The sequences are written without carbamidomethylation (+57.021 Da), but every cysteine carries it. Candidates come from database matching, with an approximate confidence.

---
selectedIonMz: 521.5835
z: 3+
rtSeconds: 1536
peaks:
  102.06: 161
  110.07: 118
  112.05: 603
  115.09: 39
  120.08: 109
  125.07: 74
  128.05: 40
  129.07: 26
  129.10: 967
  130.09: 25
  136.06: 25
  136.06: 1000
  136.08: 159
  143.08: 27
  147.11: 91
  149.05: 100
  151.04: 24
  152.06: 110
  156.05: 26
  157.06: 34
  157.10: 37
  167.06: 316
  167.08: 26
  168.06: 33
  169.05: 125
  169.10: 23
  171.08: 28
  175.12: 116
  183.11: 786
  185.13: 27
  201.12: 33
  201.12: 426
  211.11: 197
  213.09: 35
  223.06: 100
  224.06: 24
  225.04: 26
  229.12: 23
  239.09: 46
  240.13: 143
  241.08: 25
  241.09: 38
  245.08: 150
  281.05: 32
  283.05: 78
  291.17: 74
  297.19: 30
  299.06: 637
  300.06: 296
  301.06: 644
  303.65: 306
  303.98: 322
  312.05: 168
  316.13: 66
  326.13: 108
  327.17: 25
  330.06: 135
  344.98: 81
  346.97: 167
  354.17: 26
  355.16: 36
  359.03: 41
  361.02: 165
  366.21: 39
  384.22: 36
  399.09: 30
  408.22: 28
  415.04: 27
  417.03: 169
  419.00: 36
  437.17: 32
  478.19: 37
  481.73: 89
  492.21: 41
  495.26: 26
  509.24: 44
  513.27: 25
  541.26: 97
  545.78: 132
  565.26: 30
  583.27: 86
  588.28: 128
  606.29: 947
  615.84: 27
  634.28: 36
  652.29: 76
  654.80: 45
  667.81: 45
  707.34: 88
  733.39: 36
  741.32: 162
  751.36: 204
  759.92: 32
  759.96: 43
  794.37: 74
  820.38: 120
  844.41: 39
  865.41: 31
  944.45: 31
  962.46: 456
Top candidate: EVDEKPASTPW[Dioxidation]GSK [high, 90%]
Elemental formula: C67H103N17O26
Precursor mass error: +1.7 ppm
Explained intensity: 36%
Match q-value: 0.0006
Source protein: Actin-related protein 2/3 complex subunit 1A (Arpc1a, Q9R0Q6)
Residues: 175-188
Stretches of unproven order: E1-V2, D3-E4, G12-S13
Labelled peaks: {"y1-H2O": 129.10, "y5": 606.29, "y9": 962.46, "a2": 201.12, "y5^2": 303.65, "b7-H2O": 751.36, "b2-H2O": 211.11, "a1": 102.06, "y10^2": 545.78, "y5-H2O": 588.28, "b3-H2O": 326.13, "y1": 147.11, "y9^2": 481.73, "y6": 707.34, "b5-H2O": 583.27, "y3": 291.17, "y7": 794.37, "y12^2": 667.81, "y4": 509.24, "y4-NH3": 492.21, "int KPAS": 384.22, "y9-H2O": 944.45, "y8": 865.41, "int KPA": 297.19, "y6^2": 354.17, "y1-NH3": 130.09, "b2": 229.12}

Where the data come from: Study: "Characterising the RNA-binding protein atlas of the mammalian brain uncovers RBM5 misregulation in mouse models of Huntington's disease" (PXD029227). The biological material was derived from Mus musculus. The study develops brain-pCLAP, a UV cross-linking and oligo(dT) pull-down workflow that identifies RNA-binding proteins and their RNA-binding regions in mouse brain. In these runs, one hemisphere of each wild-type mouse brain was UV cross-linked and the other was left un-cross-linked as background control. Four mice were used. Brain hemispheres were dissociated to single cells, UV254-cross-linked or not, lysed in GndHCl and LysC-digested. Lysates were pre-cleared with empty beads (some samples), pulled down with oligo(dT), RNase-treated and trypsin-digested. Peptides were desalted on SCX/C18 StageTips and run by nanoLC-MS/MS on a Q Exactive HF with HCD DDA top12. Sample conditions: material: brain hemisphere dissociated cells; genotype: wild type (R6/2 littermate); treatment: not cross-linked; extract: oligo(dT) pull-down of RNA-bound peptides; method: Q Exactive HF, C18 nanoLC, DDA. Proteolysis: trypsin. Dissociation method: HCD.